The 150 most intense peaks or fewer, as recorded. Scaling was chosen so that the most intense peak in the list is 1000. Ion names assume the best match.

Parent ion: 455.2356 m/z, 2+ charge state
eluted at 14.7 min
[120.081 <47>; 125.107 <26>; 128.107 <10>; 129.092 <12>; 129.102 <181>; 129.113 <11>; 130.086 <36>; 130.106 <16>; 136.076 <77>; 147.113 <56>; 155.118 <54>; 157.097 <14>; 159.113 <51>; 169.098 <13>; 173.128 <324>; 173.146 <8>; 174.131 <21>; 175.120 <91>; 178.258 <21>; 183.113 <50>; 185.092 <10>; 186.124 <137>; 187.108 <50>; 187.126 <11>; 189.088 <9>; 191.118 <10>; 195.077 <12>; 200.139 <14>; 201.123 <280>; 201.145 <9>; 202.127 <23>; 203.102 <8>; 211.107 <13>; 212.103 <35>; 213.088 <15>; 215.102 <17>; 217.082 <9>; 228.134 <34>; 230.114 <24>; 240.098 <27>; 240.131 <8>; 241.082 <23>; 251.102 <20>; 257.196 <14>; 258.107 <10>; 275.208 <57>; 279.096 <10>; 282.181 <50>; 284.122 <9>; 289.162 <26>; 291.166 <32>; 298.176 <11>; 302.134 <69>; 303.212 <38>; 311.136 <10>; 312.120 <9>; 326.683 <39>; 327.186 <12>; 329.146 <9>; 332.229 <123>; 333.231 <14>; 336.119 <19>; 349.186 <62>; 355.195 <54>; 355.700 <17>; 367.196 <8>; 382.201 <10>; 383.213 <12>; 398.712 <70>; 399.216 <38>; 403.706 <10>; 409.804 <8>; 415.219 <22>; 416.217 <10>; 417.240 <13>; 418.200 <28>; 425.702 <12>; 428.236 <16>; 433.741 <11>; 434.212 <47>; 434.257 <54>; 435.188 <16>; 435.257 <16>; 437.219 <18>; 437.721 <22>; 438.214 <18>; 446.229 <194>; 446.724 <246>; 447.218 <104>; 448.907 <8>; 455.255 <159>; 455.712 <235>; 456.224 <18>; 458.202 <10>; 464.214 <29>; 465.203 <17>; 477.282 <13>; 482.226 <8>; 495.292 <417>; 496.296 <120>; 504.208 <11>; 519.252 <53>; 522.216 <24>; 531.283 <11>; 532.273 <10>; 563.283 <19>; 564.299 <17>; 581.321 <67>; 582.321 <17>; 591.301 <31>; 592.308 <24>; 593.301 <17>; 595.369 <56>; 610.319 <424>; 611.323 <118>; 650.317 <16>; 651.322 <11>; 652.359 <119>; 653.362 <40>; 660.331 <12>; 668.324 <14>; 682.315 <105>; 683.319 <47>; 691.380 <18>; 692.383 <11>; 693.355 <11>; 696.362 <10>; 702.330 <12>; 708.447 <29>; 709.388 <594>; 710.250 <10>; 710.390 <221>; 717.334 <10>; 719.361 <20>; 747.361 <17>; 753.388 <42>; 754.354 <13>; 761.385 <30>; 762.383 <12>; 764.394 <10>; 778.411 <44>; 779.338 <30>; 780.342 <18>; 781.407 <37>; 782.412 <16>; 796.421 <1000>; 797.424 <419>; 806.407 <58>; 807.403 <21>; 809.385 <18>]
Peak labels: 120.08 imm(F), 129.11 imm(R), 175.12 y1, 230.11 a2, 240.10 b2-H2O, 241.08 b2-NH3, 258.11 b2, 291.17 y4++, 303.21 y2, 311.14 b3-H2O, 312.12 b3-NH3, 326.68 y5++, 327.19 y5++ isotope, 329.15 b3, 382.20 y6-H2O++, 434.26 y3, 435.26 y3 isotope, 446.23 prec-H2O++, 446.72 prec-NH3++, 458.20 b4-H2O, 564.30 y4-NH3, 581.32 y4, 582.32 y4 isotope, 652.36 y5, 653.36 y5 isotope, 717.33 b6-H2O, 781.41 y6, 782.41 y6 isotope
Possible peptides:
#1 QEAFMKR: 90%
Precursor mass error: +3.1 ppm
Intensity explained: 14%
Bonds covered: 6 of 6
Protein: Fructose-bisphosphate aldolase B (Aldob, Q91Y97)
Protein positions: 325-331
Neutral mass: 908.457 Da

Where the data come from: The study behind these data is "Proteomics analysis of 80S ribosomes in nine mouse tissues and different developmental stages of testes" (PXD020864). The sample under study is from Mus musculus. Conditions of this sample: material: kidney; time: adult; extract: 80S ribosome (monosome) proteins. Enzyme: trypsin. For these measurements the instrument was Orbitrap Fusion Lumos and fragmentation was done by HCD.